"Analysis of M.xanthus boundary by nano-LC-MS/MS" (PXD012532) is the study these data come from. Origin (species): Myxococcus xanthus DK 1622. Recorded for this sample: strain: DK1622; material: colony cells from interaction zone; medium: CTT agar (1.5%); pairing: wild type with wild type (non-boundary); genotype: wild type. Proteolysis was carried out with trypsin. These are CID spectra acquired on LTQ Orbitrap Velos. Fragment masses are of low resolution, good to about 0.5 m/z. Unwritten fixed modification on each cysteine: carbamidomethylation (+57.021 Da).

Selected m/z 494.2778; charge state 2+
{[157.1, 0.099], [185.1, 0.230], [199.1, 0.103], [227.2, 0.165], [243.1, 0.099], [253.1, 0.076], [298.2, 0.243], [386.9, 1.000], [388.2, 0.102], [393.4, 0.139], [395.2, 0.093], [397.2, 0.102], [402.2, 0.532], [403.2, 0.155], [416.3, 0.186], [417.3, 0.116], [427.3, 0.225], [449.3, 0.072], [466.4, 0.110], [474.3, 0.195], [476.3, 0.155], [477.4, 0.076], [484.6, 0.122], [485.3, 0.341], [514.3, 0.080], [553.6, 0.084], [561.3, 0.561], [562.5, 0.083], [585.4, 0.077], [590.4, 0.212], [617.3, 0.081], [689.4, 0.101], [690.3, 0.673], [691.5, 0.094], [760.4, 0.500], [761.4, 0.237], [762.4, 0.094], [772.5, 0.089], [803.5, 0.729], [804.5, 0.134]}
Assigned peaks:
mz,ion
157.1,y1-H2O or a2
185.1,b2
298.2,b3
402.2,y7²⁺
427.3,b4
474.3,y4
485.3,precursor-H2O²⁺
514.3,b5
561.3,y5
585.4,b6
690.3,y6
691.5,y6+i
803.5,y7
804.5,y7+i
Sequence: ALLESAEVR 99%
Modified residues: none | Calculated monoisotopic mass: 986.5397 Da | Precursor mass error: +1.4 ppm | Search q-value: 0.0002 | Protein match: Branched-chain amino acid ABC transporter, ATP-binding protein (MXAN_6661, Q1CXU5) | Location: 232-240 | Protein's organism: Myxococcus xanthus | Observed mass: 986.541 Da | Residues the ladder does not order: A1-L2, E7-R9